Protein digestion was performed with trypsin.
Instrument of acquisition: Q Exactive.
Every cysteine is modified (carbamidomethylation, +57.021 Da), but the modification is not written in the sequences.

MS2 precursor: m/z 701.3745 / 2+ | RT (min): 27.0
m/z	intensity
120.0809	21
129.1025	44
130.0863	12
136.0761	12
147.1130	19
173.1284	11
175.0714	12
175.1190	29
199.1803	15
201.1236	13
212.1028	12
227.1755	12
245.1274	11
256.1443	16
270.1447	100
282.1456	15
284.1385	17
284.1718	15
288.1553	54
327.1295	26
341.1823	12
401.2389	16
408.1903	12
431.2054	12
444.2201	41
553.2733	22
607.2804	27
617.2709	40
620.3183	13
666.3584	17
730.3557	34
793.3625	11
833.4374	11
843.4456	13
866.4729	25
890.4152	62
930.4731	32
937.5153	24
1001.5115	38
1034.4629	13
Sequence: SSLLASILGEM[+15.9949]HK
Confidence in the match: 99%
Lower-ranked matches: none close
PTMs: oxidation on M11
Elemental formula: C60H104N16O20S
Calculated monoisotopic mass: 1400.7334 Da
Mass error: +0.8 ppm
Precursor neutral mass: 1400.734 Da
Fragment assignments: 147.1130 -> y1 +K; 284.1718 -> y2 +H; 431.2054 -> y3 +M[+15.9949]; 617.2709 -> y5 +GE; 730.3557 -> y6 +L; 843.4456 -> y7 +I; 930.4731 -> y8 +S; 1001.5115 -> y9 +A; 175.0714 -> b2 +SS; 288.1553 -> b3 +L; 401.2389 -> b4 +L; 129.1025 -> y1-H2O; 130.0863 -> y1-NH3; 553.2733 -> y5-CH4SO; 666.3584 -> y6-CH4SO; 866.4729 -> y8-CH4SO; 937.5153 -> y9-CH4SO; 270.1447 -> b3-H2O; 173.1284 -> internal-SL-CO; 199.1803 -> internal-LL-CO; 201.1236 -> internal-SL; 227.1755 -> internal-LL